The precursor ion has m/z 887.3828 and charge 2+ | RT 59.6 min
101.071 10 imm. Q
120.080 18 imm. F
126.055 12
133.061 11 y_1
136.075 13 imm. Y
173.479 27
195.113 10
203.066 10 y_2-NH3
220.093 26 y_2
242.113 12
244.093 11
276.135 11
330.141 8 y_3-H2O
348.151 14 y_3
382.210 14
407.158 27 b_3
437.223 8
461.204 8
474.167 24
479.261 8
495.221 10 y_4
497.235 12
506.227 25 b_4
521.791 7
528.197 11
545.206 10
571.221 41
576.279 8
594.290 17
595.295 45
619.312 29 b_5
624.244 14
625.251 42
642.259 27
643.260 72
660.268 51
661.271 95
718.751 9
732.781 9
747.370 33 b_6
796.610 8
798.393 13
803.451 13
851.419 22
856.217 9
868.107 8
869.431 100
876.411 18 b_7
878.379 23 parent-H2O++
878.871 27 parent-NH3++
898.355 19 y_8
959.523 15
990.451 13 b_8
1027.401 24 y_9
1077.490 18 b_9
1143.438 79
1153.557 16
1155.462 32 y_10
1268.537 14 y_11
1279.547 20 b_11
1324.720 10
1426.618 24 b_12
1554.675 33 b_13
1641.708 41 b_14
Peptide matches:
1. YDQVLQENSSDFQSN (prob. 0.99)
Modified residues: none | Monoisotopic mass: 1772.7489 Da | Mass error: +1.2 ppm | Explained intensity: 37% | Cleavages seen: 11 of 14 | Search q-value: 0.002 | Source protein: Heterogeneous nuclear ribonucleoprotein H (HNRNPH1, P31943) | Location: 433-447 | Protein's organism: Homo sapiens | Neutral mass: 1772.751 Da | Stretches of unproven order: Y1-Q3, S10-D11

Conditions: This one is from Homo sapiens. Conditions of this sample: run type: fraction series; strain: SK-N-MC expressing HLA-A*02:01; material: cells; health: Ewing sarcoma; treatment: untreated; extract: HLA class I peptides (bb7.2 immunoprecipitation); fraction: 4. These are peptides measured without any protease digest. The data come from Orbitrap Fusion.